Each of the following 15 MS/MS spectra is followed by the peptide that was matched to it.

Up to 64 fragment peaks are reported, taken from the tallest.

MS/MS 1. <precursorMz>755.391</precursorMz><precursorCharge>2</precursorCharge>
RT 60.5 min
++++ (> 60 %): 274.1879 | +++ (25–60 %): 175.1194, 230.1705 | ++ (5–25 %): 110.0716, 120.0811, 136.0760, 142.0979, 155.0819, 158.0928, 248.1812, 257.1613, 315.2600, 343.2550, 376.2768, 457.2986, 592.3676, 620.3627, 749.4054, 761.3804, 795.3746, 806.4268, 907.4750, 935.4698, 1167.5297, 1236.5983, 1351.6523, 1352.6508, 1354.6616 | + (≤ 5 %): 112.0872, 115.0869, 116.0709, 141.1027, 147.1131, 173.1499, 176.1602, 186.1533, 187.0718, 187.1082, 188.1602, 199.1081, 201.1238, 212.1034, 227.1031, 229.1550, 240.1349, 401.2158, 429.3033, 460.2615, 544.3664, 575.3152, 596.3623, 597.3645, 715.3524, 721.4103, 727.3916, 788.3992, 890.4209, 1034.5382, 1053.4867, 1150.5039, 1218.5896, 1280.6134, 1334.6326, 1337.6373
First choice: (+229.16)-LNYEGEVSDVR
Chance of being right: 99%
Mods: a TMT 6/10/11-plex tag on the N-terminus; Matched intensity: 70%; Order not fixed by the main ion series: S8-D9
Fragment assignments: 274.19: y2+ | 230.17: whole tag | 175.12: y1+ | 935.47: b6+ | 1236.60: b9+ | 136.08: imm(Y) | 343.26: b1+ | 457.30: b2+ | 749.41: b4+ | 158.09: y1-NH3+ | 315.26: a1+ | 1167.53: y10+ | 257.16: y2-NH3+ | 806.43: b5+ | 761.38: y7+ | 907.48: a6+ | 620.36: b3+ | 592.37: a3+ | 575.32: y5+ | 1034.54: b7+ | 187.07: int(EG) | 1053.49: y9+ | 187.11: int(VS) | 721.41: a4+ | 890.42: y8+ | 1150.50: y10-NH3+ | 429.30: a2+ | 1218.59: b9-H2O+ | 112.09: imm(R-NH3)

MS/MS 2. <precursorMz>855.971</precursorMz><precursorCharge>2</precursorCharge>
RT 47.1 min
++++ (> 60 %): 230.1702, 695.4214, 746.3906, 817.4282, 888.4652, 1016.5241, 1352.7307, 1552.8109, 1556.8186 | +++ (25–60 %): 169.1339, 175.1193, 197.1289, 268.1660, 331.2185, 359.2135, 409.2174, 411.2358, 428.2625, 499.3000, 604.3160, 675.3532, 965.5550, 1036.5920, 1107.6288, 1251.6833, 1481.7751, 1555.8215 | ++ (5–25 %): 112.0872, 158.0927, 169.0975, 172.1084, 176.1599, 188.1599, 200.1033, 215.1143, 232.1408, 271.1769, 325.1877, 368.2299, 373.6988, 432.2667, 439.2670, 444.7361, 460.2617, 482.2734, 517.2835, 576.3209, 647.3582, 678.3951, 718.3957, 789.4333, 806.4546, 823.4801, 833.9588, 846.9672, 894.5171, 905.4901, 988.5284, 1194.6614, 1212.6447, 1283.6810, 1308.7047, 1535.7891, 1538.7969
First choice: (+229.16)-ETGSAAAAQPVAPVGR
Chance of being right: 99%
Mods: a TMT 6/10/11-plex tag on the N-terminus; Matched intensity: 77%; Order not fixed by the main ion series: P10-V11, P13-V14
Fragment assignments: 1016.52: b9+ | 1352.73: y15+ | 746.39: b6+ | 817.43: b7+ | 230.17: whole tag | 695.42: y7+ | 888.47: b8+ | 359.21: b1+ | 675.35: b5+ | 428.26: y4+ | 1251.68: y14+ | 331.22: a1+ | 169.13: int(PV-CO) | 604.32: b4+ | 175.12: y1+ | 411.24: y4-NH3+ | 965.56: y10+ | 1036.59: y11+ | 197.13: int(PV) | 1107.63: y12+ | 268.17: int(PVA) | 499.30: y5+ | 894.52: y9+ | 460.26: b2+ | 647.36: a5+ | 1194.66: y13+ | 846.97: precursor-H2O++ | 678.40: y7-NH3+ | 576.32: a4+ | 517.28: b3+ | 988.53: a9+ | 1212.64: b11+ | 232.14: y2+ | 482.27: y5-NH3+ | 823.48: y8+ | 432.27: a2+ | 1283.68: b12+ | 112.09: imm(R-NH3) | 215.11: y2-NH3+ | 158.09: y1-NH3+ | 200.10: int(AQ) | 806.45: y8-NH3+ | 718.40: a6+ | 172.11: int(AQ-CO) | 325.19: int(QPV) | 789.43: a7+ | 169.10: int(AP)

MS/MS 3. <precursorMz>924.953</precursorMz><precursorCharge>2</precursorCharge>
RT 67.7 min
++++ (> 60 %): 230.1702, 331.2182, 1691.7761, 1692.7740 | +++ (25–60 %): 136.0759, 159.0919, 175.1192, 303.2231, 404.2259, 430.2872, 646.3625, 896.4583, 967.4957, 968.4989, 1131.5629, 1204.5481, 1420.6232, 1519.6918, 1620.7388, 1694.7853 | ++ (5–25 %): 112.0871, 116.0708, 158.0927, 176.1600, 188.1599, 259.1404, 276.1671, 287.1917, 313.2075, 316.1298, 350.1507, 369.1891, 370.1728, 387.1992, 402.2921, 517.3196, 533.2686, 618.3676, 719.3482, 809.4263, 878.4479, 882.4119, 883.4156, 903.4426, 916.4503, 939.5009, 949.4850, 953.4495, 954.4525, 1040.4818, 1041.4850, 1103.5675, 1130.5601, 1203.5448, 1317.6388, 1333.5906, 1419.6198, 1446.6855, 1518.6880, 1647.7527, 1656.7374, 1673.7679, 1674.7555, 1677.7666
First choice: (+229.16)-TVSEYSAYWEQTR
Chance of being right: 99%
Mods: a TMT 6/10/11-plex tag on the N-terminus; Matched intensity: 57%; Order not fixed by the main ion series: none
Fragment assignments: 230.17: whole tag | 331.22: b1+ | 175.12: y1+ | 159.09: imm(W) | 136.08: imm(Y) | 967.50: b7+ | 968.50: b7+ iso1 | 646.36: b4+ | 303.22: a1+ | 404.23: y3+ | 896.46: b6+ | 430.29: b2+ | 1130.56: b8+ | 158.09: y1-NH3+ | 809.43: b5+ | 1041.49: y8+ iso1 | 517.32: b3+ | 1419.62: y11+ | 1203.54: y9+ | 1040.48: y8+ | 402.29: a2+ | 259.14: y2-NH3+ | 618.37: a4+ | 949.49: b7-H2O+ | 276.17: y2+ | 719.35: y5+ | 878.45: b6-H2O+ | 387.20: y3-NH3+ | 316.13: int(WE) | 112.09: imm(R-NH3) | 953.45: y7+ | 1518.69: y12+ | 350.15: int(YW) | 882.41: y6+ | 939.50: a7+ | 533.27: y4+

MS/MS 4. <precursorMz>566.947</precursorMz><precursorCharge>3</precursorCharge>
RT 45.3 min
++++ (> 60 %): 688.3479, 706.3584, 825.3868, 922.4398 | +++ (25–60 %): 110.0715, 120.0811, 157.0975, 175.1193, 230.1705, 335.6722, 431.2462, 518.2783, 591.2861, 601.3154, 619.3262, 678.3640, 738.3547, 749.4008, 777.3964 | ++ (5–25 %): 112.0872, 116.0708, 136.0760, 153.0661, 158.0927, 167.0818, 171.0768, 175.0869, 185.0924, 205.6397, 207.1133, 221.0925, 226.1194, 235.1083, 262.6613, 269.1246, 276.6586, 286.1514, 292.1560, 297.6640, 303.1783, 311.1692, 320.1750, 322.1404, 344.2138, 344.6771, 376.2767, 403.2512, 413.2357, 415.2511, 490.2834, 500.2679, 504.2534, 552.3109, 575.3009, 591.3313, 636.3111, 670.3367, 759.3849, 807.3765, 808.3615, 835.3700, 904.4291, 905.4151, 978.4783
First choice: (+229.16)-GGSSTSAPSFSSNQR
Chance of being right: 99%
Mods: a TMT 6/10/11-plex tag on the N-terminus; Matched intensity: 78%; Order not fixed by the main ion series: G1-G2, S12-N13
Fragment assignments: 825.39: y7+ | 922.44: y8+ | 706.36: b6+ | 688.35: b6-H2O+ | 591.29: y5+ | 175.12: y1+ | 738.35: y6+ | 120.08: imm(F) | 230.17: whole tag | 431.25: b3+ | 518.28: b4+ | 619.33: b5+ | 601.32: b5-H2O+ | 157.10: int(PS-CO) | 678.36: a6+ | 777.40: b7+ | 749.40: a7+ | 185.09: int(PS) | 591.33: a5+ | 167.08: int(PS-H2O) | 344.21: b2+ | 504.25: y4+ | 490.28: a4+ | 500.27: b4-H2O+ | 413.24: b3-H2O+ | 904.43: y8-H2O+ | 286.15: y2-NH3+ | 158.09: y1-NH3+ | 807.38: y7-H2O+ | 403.25: a3+ | 207.11: int(SF-CO) | 303.18: y2+ | 322.14: int(SFS) | 808.36: y7-NH3+ | 112.09: imm(R-NH3) | 905.42: y8-NH3+ | 235.11: int(SF) | 759.38: b7-H2O+

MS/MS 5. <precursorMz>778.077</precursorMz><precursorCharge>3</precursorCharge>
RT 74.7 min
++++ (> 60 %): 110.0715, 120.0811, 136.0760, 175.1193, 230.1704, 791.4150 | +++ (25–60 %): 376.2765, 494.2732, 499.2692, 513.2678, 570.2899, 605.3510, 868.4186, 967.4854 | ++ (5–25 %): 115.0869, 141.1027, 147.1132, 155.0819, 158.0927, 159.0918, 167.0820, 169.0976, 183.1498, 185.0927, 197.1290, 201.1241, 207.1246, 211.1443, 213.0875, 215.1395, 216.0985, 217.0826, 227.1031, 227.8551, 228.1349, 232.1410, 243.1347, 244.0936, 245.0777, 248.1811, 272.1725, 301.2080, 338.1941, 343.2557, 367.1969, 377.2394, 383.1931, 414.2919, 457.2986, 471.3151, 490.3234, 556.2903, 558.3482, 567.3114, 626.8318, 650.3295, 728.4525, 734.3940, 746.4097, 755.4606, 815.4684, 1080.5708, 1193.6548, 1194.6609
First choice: (+229.16)-FLDEGPHNILVGTTDGYVR
Chance of being right: 99%
Mods: a TMT 6/10/11-plex tag on the N-terminus; Matched intensity: 63%; Order not fixed by the main ion series: P6-H7, G12-D15, G16-V18
Fragment assignments: 120.08: imm(F) | 230.17: whole tag | 110.07: imm(H) | 791.42: b5+ | 136.08: imm(Y) | 175.12: y1+ | 513.27: b7++ | 605.35: b3+ | 570.29: b8++ | 494.27: y4+ | 868.42: y8+ | 967.49: y9+ | 1080.57: y10+ | 155.08: int(GP) | 377.24: b1+ | 490.32: b2+ | 158.09: y1-NH3+ | 734.39: b4+ | 1194.66: y11+ iso1 | 228.13: int(NI) | 217.08: int(TD) | 1193.65: y11+ | 245.08: int(DE) | 626.83: b9++

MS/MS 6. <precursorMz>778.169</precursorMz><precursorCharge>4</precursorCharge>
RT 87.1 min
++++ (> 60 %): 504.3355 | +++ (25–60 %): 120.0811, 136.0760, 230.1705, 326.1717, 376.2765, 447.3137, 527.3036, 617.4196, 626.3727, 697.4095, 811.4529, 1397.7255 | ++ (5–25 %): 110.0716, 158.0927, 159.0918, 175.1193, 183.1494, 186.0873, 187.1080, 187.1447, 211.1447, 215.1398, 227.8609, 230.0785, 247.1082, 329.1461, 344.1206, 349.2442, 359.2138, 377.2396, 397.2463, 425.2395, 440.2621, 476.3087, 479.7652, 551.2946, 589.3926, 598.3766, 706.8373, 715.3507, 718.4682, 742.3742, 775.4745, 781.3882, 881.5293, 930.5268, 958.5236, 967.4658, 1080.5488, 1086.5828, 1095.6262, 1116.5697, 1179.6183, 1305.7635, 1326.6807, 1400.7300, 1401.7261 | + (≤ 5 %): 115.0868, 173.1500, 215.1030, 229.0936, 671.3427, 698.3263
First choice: (+229.16)-EPAVANFQNNDVYIPLDVYTLGAK(+229.16)
Chance of being right: 99%
Mods: a TMT 6/10/11-plex tag on the N-terminus and a TMT 6/10/11-plex tag on K24; Matched intensity: 73%; Order not fixed by the main ion series: P2-A3, N9-I14, P15-L16, D17-V18
Fragment assignments: 504.34: y3+ | 326.17: int(PLD) | 120.08: imm(F) | 136.08: imm(Y) | 626.37: b4+ | 811.45: b6+ | 230.17: whole tag | 697.41: b5+ | 617.42: y4+ | 447.31: y2+ | 376.28: y1+ | 527.30: b3+ | 359.21: b1+ | 718.47: y5+ | 958.52: b7+ | 183.15: int(IP-CO) | 425.24: int(PLDV) | 1086.58: b8+ | 187.14: int(TL-CO) | 881.53: y6+ | 187.11: int(DV-CO) | 211.14: int(IP) | 186.09: int(AN) | 344.12: int(NND) | 158.09: int(AN-CO) | 329.15: int(NDV) | 215.14: int(TL) | 1305.76: y10+ | 598.38: a4+ | 1095.63: y8+ | 930.53: a7+ | 230.08: int(ND) | 215.10: int(DV) | 229.09: int(NN)

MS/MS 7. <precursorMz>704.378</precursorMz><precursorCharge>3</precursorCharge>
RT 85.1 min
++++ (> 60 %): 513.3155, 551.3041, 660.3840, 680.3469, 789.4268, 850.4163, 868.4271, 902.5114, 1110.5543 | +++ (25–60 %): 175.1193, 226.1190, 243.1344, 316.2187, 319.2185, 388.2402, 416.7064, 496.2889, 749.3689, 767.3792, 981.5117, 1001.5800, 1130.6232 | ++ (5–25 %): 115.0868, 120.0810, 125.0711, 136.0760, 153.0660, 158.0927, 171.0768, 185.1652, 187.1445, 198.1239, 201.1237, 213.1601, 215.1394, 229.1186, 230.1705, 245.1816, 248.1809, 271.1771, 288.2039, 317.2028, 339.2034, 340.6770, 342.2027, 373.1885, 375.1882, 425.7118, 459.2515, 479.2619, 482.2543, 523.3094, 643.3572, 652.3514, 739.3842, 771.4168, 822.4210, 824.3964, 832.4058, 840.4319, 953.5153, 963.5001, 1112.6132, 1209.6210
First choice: (+229.16)-SAYESTLEVLEFPQIR
Chance of being right: 99%
Mods: a TMT 6/10/11-plex tag on the N-terminus; Matched intensity: 83%; Order not fixed by the main ion series: P13-Q14
Fragment assignments: 660.38: y5+ | 868.43: b6+ | 850.42: b6-H2O+ | 789.43: y6+ | 513.32: y4+ | 551.30: b3+ | 680.35: b4+ | 902.51: y7+ | 1110.55: b8+ | 767.38: b5+ | 749.37: b5-H2O+ | 226.12: int(PQ) | 175.12: y1+ | 1001.58: y8+ | 496.29: y4-NH3+ | 388.24: b2+ | 243.13: int(LE) | 981.51: b7+ | 1130.62: y9+ | 120.08: imm(F) | 136.08: imm(Y) | 840.43: a6+ | 215.14: int(TL) | 230.17: whole tag | 339.20: int(PQI) | 643.36: y5-NH3+ | 652.35: a4+ | 201.12: int(EV-CO) | 963.50: b7-H2O+ | 185.17: int(VL-CO) | 771.42: y6-H2O+ | 158.09: y1-NH3+ | 317.20: b1+ | 187.14: int(TL-CO) | 288.20: y2+ | 523.31: a3+ | 271.18: y2-NH3+ | 229.12: int(EV) | 739.38: a5+ | 213.16: int(VL) | 342.20: int(LEV) | 198.12: int(PQ-CO) | 1209.62: b9+ | 1112.61: y9-H2O+ | 373.19: int(FPQ) | 953.52: a7+

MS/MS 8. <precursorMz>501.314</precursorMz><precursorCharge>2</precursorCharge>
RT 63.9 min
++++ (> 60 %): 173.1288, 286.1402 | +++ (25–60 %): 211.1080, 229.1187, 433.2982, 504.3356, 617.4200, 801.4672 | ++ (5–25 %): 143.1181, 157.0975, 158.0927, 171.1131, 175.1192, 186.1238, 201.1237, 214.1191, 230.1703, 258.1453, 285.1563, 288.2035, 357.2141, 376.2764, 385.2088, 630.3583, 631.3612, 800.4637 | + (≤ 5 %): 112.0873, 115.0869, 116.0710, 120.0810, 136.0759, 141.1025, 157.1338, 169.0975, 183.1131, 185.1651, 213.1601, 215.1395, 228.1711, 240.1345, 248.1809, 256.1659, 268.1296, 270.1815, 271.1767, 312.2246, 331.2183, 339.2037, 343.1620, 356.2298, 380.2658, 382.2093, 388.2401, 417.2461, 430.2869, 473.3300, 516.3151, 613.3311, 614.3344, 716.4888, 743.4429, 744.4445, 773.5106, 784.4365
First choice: (+42.01)-SVGVLAGK(+229.16)
Chance of being right: 99%
Mods: acetylation on the N-terminus and a TMT 6/10/11-plex tag on K8; Matched intensity: 55%; Order not fixed by the main ion series: S1-V2
Fragment assignments: 286.14: b3+ | 433.30: y2+ | 504.34: y3+ | 211.11: b2-H2O+ | 617.42: y4+ | 229.12: b2+ | 230.17: whole tag | 201.12: a2+ | 385.21: b4+ | 258.15: a3+ | 376.28: y1+ | 157.10: int(VG) | 357.21: a4+ | 268.13: b3-H2O+ | 773.51: y6+ | 256.17: int(VGV) | 185.17: int(VL-CO) | 270.18: int(GVL) | 716.49: y5+ | 213.16: int(VL)

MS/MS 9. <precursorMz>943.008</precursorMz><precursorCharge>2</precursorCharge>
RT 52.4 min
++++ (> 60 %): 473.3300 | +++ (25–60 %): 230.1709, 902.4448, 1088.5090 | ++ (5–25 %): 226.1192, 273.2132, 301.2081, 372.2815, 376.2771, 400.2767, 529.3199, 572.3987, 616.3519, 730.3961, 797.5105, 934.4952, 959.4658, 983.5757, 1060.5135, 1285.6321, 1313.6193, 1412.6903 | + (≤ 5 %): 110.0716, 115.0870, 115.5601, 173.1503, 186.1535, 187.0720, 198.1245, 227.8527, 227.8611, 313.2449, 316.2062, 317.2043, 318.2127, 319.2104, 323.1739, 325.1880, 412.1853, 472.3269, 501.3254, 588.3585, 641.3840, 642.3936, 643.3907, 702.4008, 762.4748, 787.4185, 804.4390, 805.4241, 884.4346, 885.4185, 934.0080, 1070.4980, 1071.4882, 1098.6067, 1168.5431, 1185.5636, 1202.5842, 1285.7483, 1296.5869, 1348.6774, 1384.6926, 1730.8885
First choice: (+229.16)-AVESNGDGEPQVPK(+229.16)
Chance of being right: 99%
Mods: a TMT 6/10/11-plex tag on the N-terminus and a TMT 6/10/11-plex tag on K14; Matched intensity: 89%; Order not fixed by the main ion series: none
Fragment assignments: 473.33: y2+ | 1088.51: b9+ | 230.17: whole tag | 902.44: b7+ | 301.21: b1+ | 797.51: y5+ | 529.32: b3+ | 400.28: b2+ | 226.12: int(PQ) | 1060.51: a9+ | 376.28: y1+ | 1313.62: b11+ | 616.35: b4+ | 1412.69: b12+ | 959.47: b8+ | 730.40: b5+ | 273.21: a1+ | 372.28: a2+ | 1285.63: a11+ | 572.40: y3+ | 934.50: precursor-NH3++ | 983.58: y7+ | 787.42: b6+ | 325.19: int(PQV) | 501.33: a3+ | 1384.69: a12+ | 588.36: a4+ | 1296.59: b11-NH3+ | 702.40: a5+ | 1185.56: b10+ | 885.42: b7-NH3+ | 198.12: int(PQ-CO) | 934.01: precursor-H2O++ | 1071.49: b9-NH3+ | 1070.50: b9-H2O+ | 187.07: int(GE) | 884.43: b7-H2O+ | 1168.54: b10-NH3+ | 1098.61: y8+ | 412.19: int(GEPQ)

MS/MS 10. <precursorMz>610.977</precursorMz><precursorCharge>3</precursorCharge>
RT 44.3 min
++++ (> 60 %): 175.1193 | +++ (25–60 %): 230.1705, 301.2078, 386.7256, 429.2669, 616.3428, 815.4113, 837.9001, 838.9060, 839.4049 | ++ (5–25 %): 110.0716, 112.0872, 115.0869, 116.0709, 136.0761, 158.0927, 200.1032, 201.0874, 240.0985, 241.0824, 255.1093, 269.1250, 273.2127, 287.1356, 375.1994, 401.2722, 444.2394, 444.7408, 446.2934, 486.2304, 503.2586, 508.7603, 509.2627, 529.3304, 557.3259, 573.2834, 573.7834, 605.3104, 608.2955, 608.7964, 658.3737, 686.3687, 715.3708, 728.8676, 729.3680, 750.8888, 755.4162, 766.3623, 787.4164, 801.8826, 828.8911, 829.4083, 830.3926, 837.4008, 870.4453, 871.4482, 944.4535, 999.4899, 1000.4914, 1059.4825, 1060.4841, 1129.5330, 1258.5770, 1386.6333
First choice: (+229.16)-AQQEEEDRIQAER
Chance of being right: 99%
Mods: a TMT 6/10/11-plex tag on the N-terminus; Matched intensity: 58%; Order not fixed by the main ion series: A11-E12
Fragment assignments: 175.12: y1+ | 429.27: b2+ | 230.17: whole tag | 815.41: b5+ | 301.21: b1+ | 386.73: y6++ | 616.34: y5+ | 686.37: b4+ | 503.26: y4+ | 557.33: b3+ | 112.09: imm(R-NH3) | 158.09: y1-NH3+ | 444.24: y7++ | 375.20: y3+ | 273.21: a1+ | 1060.48: b7+ iso1 | 529.33: a3+ | 658.37: a4+ | 1059.48: b7+ | 870.45: y7-NH3+ | 200.10: int(QA) | 728.87: b10++ | 999.49: y8-NH3+ | 944.45: b6+ | 755.42: y6-NH3+ | 401.27: a2+ | 608.30: b8++ | 508.76: y8++ | 573.28: y9++ | 287.14: y2-NH3+ | 201.09: int(AE) | 787.42: a5+ | 486.23: y4-NH3+

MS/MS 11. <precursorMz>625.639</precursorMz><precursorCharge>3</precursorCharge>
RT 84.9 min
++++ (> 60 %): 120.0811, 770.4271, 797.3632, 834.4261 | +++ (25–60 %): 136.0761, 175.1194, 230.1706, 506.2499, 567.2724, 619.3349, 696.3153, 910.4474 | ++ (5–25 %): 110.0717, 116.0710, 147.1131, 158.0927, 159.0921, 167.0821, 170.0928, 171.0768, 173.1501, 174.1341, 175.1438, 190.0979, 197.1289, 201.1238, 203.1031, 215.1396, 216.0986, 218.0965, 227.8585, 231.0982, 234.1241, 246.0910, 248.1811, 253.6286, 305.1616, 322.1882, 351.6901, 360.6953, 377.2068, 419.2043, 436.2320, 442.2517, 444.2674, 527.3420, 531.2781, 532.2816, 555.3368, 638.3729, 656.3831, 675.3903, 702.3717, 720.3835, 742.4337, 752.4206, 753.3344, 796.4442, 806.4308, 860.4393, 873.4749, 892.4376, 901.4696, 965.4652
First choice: (+229.16)-M(+15.99)ELTNMLTEMNFR
Chance of being right: 99%
Mods: a TMT 6/10/11-plex tag on the N-terminus and oxidation on M1; Matched intensity: 75%; Order not fixed by the main ion series: none
Fragment assignments: 797.36: y6+ | 834.43: b5+ | 770.43: b5-CH4SO+ | 120.08: imm(F) | 567.27: y4+ | 506.25: b2+ | 175.12: y1+ | 696.32: y5+ | 230.17: whole tag | 619.33: b3+ | 910.45: y7+ | 158.09: y1-NH3+ | 442.25: b2-CH4SO+ | 231.10: int(TE) | 702.37: b4-H2O+ | 419.20: y3-NH3+ | 305.16: y2-NH3+ | 720.38: b4+ | 555.34: b3-CH4SO+ | 377.21: b1+ | 901.47: b6-CH4SO+ | 436.23: y3+ | 965.47: b6+ | 656.38: b4-CH4SO+ | 246.09: int(NM) | 322.19: y2+ | 203.10: int(TE-CO) | 215.14: int(LT) | 806.43: a5+ | 197.13: int(LT-H2O) | 892.44: y7-H2O+ | 218.10: int(NM-CO) | 216.10: int(TN)

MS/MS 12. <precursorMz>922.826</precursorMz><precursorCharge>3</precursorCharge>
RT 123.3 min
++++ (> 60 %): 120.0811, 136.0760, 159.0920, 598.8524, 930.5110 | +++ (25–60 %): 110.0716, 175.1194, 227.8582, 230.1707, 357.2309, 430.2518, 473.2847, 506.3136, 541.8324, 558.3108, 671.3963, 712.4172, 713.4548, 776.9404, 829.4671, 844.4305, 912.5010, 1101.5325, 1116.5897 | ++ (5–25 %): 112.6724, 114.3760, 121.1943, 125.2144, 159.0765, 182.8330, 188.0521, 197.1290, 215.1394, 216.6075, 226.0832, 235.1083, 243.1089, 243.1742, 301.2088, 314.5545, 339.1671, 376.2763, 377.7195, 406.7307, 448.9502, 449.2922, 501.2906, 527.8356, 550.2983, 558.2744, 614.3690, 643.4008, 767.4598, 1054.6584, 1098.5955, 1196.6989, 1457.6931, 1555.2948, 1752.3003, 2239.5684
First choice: (+229.16)-VRIDALNANINELEQANADLNAR
Chance of being right: 99%
Mods: a TMT 6/10/11-plex tag on the N-terminus; Matched intensity: 33%; Order not fixed by the main ion series: V1-R2, I3-D4, A5-L6, E14-Q15, A16-D19, L20-A22
Fragment assignments: 598.85: b9++ | 175.12: y1+ | 230.17: whole tag | 473.28: y4+ | 541.83: b8++ | 1101.53: y10+ | 506.31: b7++ | 776.94: b12++ | 712.42: b11++ | 357.23: b4++ | 844.43: y8+ | 713.45: b4+ | 767.46: b5-NH3+ | 1196.70: b9+ | 1457.69: y13+ | 243.17: b2++ | 449.29: b6++

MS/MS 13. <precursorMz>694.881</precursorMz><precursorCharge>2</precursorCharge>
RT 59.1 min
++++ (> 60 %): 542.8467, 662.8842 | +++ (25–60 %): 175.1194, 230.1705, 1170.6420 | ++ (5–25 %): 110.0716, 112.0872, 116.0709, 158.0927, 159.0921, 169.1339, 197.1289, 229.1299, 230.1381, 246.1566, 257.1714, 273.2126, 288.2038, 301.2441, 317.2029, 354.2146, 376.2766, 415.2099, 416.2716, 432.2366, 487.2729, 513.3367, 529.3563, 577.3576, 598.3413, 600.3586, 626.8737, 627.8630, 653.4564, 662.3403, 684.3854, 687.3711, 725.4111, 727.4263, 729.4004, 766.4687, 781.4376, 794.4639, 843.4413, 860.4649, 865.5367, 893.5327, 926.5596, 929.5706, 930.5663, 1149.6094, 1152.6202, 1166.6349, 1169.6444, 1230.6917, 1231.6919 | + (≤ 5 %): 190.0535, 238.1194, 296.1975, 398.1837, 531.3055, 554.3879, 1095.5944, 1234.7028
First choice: (+42.01)-M(+15.99)DK(+229.16)PVVWAR
Chance of being right: 99%
Mods: acetylation on the N-terminus, oxidation on M1 and a TMT 6/10/11-plex tag on K3; Matched intensity: 53%; Order not fixed by the main ion series: P4-V5
Fragment assignments: 662.88: precursor-CH4SO++ | 542.85: y7++ | 175.12: y1+ | 230.17: whole tag | 159.09: imm(W) | 598.34: b3-CH4SO+ | 893.53: b6-CH4SO+ | 727.43: y6+ | 794.46: b5-CH4SO+ | 600.36: y8++ | 415.21: y3-NH3+ | 662.34: b3+ | 158.09: y1-NH3+ | 432.24: y3+ | 229.13: y2-NH3+ | 653.46: int(K(+229.16)PVV) | 246.16: y2+ | 112.09: imm(R-NH3) | 296.20: int(PVV) | 554.39: int(K(+229.16)PV) | 531.31: y4+ | 190.05: b1+

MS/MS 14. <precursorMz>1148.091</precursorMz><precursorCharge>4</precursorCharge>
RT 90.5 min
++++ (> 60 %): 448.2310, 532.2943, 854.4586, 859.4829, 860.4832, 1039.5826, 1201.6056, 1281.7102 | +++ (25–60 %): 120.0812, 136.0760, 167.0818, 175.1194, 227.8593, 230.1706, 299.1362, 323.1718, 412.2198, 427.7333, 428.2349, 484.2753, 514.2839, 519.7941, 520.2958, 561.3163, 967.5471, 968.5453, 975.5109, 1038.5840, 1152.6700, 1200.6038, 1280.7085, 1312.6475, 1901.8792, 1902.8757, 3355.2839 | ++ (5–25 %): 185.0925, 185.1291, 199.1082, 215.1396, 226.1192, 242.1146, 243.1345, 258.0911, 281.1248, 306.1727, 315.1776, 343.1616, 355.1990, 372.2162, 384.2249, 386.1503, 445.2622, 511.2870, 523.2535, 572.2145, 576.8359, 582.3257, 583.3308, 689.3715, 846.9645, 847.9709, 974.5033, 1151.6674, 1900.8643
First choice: (+229.16)-SQSPPQLAIEPSNLVAITGTTIELPC(+57.02)QADQPEDGLQISWR
Chance of being right: 90%
Mods: a TMT 6/10/11-plex tag on the N-terminus and carbamidomethylation on C26; Matched intensity: 55%; Order not fixed by the main ion series: S1-Q2, P4-Q6, P11-Q30, P31-E32, G34-L35, S38-W39
Fragment assignments: 532.29: b3+ | 854.46: b6+ | 1281.71: b10+ iso1 | 860.48: y7+ iso1 | 859.48: y7+ | 1201.61: y10+ iso1 | 448.23: y3+ | 1280.71: b10+ | 1200.60: y10+ | 412.22: int(PSNL) | 1038.58: b8+ | 230.17: whole tag | 299.14: int(PSN) | 175.12: y1+ | 514.28: b3-H2O+ | 428.23: b2-NH3+ | 323.17: int(PPQ) | 967.55: b7+ | 561.32: y4+ | 386.15: int(PC(+57.02)Q) | 1151.67: b9+ | 689.37: y5+ | 572.21: int(PC(+57.02)QAD) | 511.29: int(PSNLV) | 281.12: int(PSN-H2O) | 974.50: y8+ | 445.26: b2+ | 582.33: int(PSNLVA)

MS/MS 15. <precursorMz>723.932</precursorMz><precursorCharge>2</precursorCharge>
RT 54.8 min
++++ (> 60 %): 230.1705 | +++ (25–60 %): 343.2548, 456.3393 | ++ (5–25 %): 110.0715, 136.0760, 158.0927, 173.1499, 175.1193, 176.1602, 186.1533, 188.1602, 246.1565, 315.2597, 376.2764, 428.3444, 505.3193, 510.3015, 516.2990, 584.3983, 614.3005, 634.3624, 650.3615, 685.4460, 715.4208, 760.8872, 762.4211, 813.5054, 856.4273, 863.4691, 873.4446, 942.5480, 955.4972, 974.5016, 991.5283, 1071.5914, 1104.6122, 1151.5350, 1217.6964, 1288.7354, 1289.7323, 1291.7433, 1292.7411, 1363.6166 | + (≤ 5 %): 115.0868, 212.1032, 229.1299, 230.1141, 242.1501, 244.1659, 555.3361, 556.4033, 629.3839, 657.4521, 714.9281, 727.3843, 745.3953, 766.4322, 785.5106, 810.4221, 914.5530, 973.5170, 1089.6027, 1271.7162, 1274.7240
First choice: (+229.16)-LIQTQEEK(+229.16)
Chance of being right: 99%
Mods: a TMT 6/10/11-plex tag on the N-terminus and a TMT 6/10/11-plex tag on K8; Matched intensity: 58%; Order not fixed by the main ion series: none
Fragment assignments: 230.17: whole tag | 343.25: b1+ | 456.34: b2+ | 315.26: a1+ | 863.47: y5+ | 584.40: b3+ | 376.28: y1+ | 1104.61: y7+ | 991.53: y6+ | 505.32: y2+ | 634.36: y3+ | 762.42: y4+ | 942.55: b6+ | 685.45: b4+ | 813.51: b5+ | 1071.59: b7+ | 428.34: a2+ | 974.50: y6-NH3+ | 715.42: precursor-NH3++ | 556.40: a3+ | 714.93: precursor-H2O++ | 745.40: y4-NH3+ | 212.10: int(QT-H2O) | 657.45: a4+ | 242.15: int(IQ) | 230.11: int(QT) | 973.52: y6-H2O+ | 785.51: a5+ | 914.55: a6+

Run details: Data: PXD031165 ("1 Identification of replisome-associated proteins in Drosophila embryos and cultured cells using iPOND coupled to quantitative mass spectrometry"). Derived from Drosophila melanogaster. Sample details: extract: iPOND streptavidin pull-down of EdU-labelled nascent chromatin; multiplexed conditions: EdU pulse and thymidine chase replicates. The sample was digested using trypsin. Fragmentation by HCD.